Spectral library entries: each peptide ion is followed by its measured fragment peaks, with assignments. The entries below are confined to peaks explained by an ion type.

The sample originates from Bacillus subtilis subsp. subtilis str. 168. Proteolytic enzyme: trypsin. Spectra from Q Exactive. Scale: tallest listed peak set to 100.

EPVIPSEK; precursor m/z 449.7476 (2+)
102.056 2 a1
129.102 4 y1-H2O
130.087 2 y1-NH3
147.113 6 y1
157.097 1 int. PS-CO
167.082 3 int. PS-H2O
169.134 2 int. PV-CO
185.092 3 int. PS
185.165 24 int. VI-CO
197.129 2 int. PV
199.108 2 a2
209.092 18 b2-H2O
213.160 2 int. VI
258.145 7 y2-H2O
276.156 8 y2
296.124 6 int. PSE-H2O
308.161 3 b3-H2O
314.135 8 int. PSE
345.177 3 y3-H2O
363.187 12 y3
442.230 11 y4-H2O
460.241 100 y4
573.325 11 y5
672.394 7 y6
769.446 2 y7
Match probability: 99%